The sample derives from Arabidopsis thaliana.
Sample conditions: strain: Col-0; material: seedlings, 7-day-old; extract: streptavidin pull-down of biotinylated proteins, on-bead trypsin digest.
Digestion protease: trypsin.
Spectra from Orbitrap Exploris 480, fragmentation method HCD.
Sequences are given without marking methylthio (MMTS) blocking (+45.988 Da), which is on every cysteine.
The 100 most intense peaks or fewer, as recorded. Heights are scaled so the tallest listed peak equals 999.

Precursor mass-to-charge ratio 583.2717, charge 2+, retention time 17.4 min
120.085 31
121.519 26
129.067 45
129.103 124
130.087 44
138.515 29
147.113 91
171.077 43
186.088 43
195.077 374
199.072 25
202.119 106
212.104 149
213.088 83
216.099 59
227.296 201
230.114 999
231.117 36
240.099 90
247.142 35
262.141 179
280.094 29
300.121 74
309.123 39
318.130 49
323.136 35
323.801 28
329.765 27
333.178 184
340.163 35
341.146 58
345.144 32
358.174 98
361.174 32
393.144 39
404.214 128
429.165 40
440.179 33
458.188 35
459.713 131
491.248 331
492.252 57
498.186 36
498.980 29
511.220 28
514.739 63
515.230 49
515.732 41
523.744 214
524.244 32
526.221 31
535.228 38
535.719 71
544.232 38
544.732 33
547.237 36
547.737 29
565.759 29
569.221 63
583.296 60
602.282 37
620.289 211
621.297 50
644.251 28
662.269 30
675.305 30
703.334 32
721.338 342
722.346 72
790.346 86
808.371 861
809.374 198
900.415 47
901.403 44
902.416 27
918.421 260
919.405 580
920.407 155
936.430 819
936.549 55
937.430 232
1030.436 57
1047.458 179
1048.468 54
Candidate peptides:
1) TQQSTESAADK (prob. 0.99)
Modifications: none
Chemical formula: C45H76N14O22
Calculated mass: 1164.5259 Da
Precursor mass error: +2.6 ppm
Matched intensity: 76%
Bond coverage: 9 of 10
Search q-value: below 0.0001
Observed mass: 1164.529 Da
Residues the ladder does not order: T1-Q2
Peak annotations:
y1-H2O+ 129.103
y1-NH3+ 130.087
y1+ 147.113
a2+ 202.119
b2-H2O+ 212.104
b2-NH3+ 213.088
internal QS 216.099
b2+ 230.114
b2+ isotope 231.117
y2+ 262.141
internal STE-H2O 300.121
internal STE 318.130
y3+ 333.178
b3-H2O+ 340.163
b3-NH3+ 341.146
internal SAAD 345.144
b3+ 358.174
y7++ 361.174
y4+ 404.214
y9-H2O++ 459.713
y5+ 491.248
y5+ isotope 492.252
y10-H2O++ 523.744
y10-H2O++ isotope 524.244
y6-H2O+ 602.282
y6+ 620.289
y6+ isotope 621.297
y7-H2O+ 703.334
y7+ 721.338
y7+ isotope 722.346
y8+ 808.371
y8+ isotope 809.374
y9-H2O+ 918.421
y9-NH3+ 919.405
y9-NH3+ isotope 920.407
y9+ 936.430
y9+ isotope 937.430
y10-NH3+ 1047.458
y10-NH3+ isotope 1048.468